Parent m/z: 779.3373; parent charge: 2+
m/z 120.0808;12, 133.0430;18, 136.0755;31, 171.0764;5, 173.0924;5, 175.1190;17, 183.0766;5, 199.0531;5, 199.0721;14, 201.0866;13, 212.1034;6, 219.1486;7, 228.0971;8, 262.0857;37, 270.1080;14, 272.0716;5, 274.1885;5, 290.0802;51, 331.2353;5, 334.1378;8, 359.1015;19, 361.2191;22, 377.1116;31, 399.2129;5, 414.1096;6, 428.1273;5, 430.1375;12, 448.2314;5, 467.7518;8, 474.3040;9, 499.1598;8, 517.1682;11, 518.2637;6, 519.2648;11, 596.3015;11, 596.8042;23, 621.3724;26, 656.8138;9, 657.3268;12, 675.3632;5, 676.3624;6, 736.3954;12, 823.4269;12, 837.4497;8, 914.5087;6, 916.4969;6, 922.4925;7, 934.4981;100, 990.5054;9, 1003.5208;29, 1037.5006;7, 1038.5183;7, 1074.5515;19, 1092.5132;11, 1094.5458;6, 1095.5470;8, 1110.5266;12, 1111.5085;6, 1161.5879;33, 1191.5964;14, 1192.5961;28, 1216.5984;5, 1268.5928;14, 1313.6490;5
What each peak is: no assignments
Best hit: no peptide assigned

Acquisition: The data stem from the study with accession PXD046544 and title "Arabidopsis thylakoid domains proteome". Species: Arabidopsis thaliana. Experimental condition: strain: Col-0; genotype: wild type; material: thylakoid grana fraction. The digesting enzyme was trypsin. These are HCD spectra acquired on Q Exactive.